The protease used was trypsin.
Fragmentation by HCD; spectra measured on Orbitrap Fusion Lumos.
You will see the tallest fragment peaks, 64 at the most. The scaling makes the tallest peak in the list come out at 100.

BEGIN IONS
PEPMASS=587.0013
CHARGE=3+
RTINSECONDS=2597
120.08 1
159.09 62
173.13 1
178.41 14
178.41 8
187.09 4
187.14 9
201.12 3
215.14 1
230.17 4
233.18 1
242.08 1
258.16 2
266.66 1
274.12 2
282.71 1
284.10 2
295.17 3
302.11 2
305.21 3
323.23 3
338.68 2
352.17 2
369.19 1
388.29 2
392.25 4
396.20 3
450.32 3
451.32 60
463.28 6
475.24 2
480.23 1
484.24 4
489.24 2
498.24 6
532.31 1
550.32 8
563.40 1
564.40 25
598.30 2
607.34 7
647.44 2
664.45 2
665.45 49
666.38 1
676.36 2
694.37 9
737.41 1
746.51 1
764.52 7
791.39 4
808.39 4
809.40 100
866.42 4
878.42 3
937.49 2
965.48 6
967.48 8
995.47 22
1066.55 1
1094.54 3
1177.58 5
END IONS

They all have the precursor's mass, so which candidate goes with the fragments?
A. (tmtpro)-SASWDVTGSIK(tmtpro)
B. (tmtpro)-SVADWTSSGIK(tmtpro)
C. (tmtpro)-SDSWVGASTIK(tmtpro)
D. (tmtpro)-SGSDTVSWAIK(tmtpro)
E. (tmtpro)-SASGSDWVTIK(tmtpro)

The answer is E. Matching the b and y ions to the spectrum gives 6 for A, 4 for B, 6 for C, 4 for D and 13 for E.

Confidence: 0.99
Fragment assignments: immonium W (159.09) | int. VT-CO (173.13) | int. TI-CO (187.14) | int. VT (201.12) | int. TI (215.14) | int. DW-CO (274.12) | y2^2+ (282.71) | int. DW (302.11) | whole tag (305.21) | b1 (392.25) | y1 (451.32) | b2 (463.28) | b3-H2O (532.31) | b3 (550.32) | y2 (564.40) | b4 (607.34) | y3-H2O (647.44) | y3 (665.45) | a5 (666.38) | b5-H2O (676.36) | b5 (694.37) | y4-H2O (746.51) | y4 (764.52) | b6-H2O (791.39) | b6 (809.40) | a7 (967.48) | b7 (995.47) | a8 (1066.55) | b8 (1094.54) | b9-H2O (1177.58)